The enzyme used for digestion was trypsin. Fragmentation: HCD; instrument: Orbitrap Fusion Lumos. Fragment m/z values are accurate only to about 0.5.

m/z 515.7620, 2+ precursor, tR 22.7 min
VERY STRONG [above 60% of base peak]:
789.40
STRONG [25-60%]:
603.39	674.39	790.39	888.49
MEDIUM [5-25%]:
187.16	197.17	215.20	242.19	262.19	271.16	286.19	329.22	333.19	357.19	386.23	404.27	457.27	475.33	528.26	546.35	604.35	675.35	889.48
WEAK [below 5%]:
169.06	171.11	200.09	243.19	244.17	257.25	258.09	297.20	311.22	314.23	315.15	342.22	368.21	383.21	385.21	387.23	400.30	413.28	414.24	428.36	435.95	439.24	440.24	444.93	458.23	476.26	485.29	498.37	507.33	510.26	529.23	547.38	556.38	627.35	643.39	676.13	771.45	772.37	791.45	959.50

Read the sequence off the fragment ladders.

Precursor record: m/z 515.7620 | charge 2+ | neutral mass 1029.509 Da.

We read the y series from the C-terminus, starting from water plus a proton (19.018):
y2 262.19: +243.17 = possibly D + K/Q, or E + N, or G + W, or R + S (order not shown)
y3 333.19: +71.00 = A
y4 404.27: +71.08 = A
y5 475.33: +71.06 = A
y6 546.35: +71.02 = A
y7 603.39: +57.04 = G
y8 674.39: +71.00 = A
y9 789.40: +115.01 = D
y10 888.49: +99.09 = V
y11 959.50: +71.01 = A
Remaining mass between the last y ion and MH+: 71.02 = A

From the N-terminus, the b series, with one proton (1.007) as its origin:
b ion 242.19: +241.18 = possibly K/Q + L/I (order not shown)
b ion 357.19: +115.00 = D
b ion 428.36: +71.17 = A
b ion 485.29: +56.93 = G
b ion 556.38: +71.09 = A
b ion 627.35: +70.97 = A

That gives AAVDAGAAAA<gap 243.17>; these steps do not settle the rest.

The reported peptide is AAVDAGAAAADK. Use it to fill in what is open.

DK accounts for the 243.17 gap (calc. 243.122).
Calculated mass 1029.509 Da; observed 1029.509 Da.

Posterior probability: 99%
Explained peaks: b3 at 242.19, y2-H2O at 244.17, y2 at 262.19, y3-H2O at 315.15, a4 at 329.22, y3 at 333.19, b4 at 357.19, a5 at 400.30, y4 at 404.27, b5 at 428.36, y10++ at 444.93, y5-H2O or a6 at 457.27, y5 at 475.33, y5 iso1 at 476.26, b6 at 485.29, y6 at 546.35, y6 iso1 at 547.38, b7 at 556.38, y7 at 603.39, y7 iso1 at 604.35, b8 at 627.35, y8 at 674.39, y8 iso1 at 675.35, y9-H2O at 771.45, y9 at 789.40, y9 iso1 at 790.39, y10 at 888.49, y10 iso1 at 889.48, y11 at 959.50